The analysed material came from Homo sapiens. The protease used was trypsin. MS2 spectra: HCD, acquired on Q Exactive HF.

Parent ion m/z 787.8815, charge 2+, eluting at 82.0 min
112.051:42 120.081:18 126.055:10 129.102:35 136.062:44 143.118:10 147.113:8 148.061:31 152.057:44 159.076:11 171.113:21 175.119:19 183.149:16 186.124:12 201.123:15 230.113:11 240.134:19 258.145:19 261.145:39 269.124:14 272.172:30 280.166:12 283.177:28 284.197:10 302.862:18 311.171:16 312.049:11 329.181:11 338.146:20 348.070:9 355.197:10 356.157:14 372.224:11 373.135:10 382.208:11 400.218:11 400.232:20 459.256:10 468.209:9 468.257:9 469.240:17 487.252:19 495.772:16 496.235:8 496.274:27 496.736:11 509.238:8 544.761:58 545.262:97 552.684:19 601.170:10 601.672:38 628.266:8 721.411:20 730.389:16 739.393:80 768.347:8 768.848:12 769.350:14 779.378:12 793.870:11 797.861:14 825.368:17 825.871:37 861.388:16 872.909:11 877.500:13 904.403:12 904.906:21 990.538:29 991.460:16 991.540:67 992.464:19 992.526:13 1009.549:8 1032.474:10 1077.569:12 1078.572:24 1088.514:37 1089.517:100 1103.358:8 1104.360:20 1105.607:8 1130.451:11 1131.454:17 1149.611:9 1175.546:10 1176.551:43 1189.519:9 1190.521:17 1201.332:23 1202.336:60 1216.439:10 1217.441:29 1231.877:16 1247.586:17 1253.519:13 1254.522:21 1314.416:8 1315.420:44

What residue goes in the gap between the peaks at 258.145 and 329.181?
It works out to 71.036, which fits alanine (A) (residue mass 71.037).

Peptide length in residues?
Number of residues: 16.

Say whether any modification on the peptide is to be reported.
Yes, the peptide has phosphorylation on T12.

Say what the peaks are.
175.12 (y1) | 272.17 (y2) | 400.23 (y4) | 991.46 (y9) | 496.24 (y9^2+) | 1088.51 (y10) | 544.76 (y10^2+) | 171.11 (b2) | 258.15 (b3) | 329.18 (b4) | 400.22 (b5) | 487.25 (b6) | 990.54 (y10-98) | 495.77 (y10-98^2+) | 240.13 (b3-18) | 311.17 (b4-18) | 382.21 (b5-18) | 469.24 (b6-18) | 143.12 (a2) | 372.22 (a5) | 459.26 (a6) | 992.46 (y9 isotope)

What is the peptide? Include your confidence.
GLSAASPPLAET[Phospho]GAPR
How sure: firm, 99%

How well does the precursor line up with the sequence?
Error -1.1 ppm vs. calculated m/z 787.8823.